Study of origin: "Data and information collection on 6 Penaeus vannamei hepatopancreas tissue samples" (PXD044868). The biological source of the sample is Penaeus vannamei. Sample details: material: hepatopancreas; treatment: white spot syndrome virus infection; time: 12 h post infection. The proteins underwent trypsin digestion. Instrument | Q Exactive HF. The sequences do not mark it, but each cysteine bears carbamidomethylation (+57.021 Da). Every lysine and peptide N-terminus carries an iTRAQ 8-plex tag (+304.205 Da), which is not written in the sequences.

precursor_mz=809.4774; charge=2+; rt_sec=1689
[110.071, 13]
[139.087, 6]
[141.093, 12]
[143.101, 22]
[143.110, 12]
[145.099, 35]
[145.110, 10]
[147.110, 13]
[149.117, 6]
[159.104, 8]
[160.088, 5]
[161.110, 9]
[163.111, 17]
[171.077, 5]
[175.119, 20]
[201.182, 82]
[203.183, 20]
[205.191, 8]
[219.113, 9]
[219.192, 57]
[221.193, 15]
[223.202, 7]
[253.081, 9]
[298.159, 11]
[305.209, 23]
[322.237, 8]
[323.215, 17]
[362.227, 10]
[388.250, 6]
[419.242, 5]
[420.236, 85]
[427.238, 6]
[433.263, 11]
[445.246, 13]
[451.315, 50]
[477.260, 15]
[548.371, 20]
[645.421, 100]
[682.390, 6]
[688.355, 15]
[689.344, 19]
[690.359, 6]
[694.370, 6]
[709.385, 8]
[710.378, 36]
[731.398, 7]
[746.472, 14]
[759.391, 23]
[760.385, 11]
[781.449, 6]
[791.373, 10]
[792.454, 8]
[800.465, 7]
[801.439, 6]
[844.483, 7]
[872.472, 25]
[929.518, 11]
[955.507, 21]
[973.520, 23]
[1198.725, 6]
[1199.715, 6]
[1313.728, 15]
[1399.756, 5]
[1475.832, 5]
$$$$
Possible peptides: {"DGPNALTPPK": 0.99}
Modifications: only the fixed ones | Chemical formula: C58[13C]14H120N18[15N]2O21 | Theoretical neutral mass: 1616.9347 Da | Error: +3.4 ppm | Matched intensity: 40% | Cleavages seen: 8 of 9 | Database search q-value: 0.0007 | Neutral mass: 1616.940 Da | Stretches of unproven order: P3-N4
Annotated peaks: 305.209 -> intact tag, 420.236 -> b(1), 451.315 -> y(1), 477.260 -> b(2), 548.371 -> y(2), 645.421 -> y(3), 688.355 -> b(4), 731.398 -> a(5), 746.472 -> y(4), 759.391 -> b(5), 800.465 -> prec-H2O++, 844.483 -> a(6), 872.472 -> b(6), 955.507 -> b(7)-H2O, 973.520 -> b(7), 1198.725 -> y(9)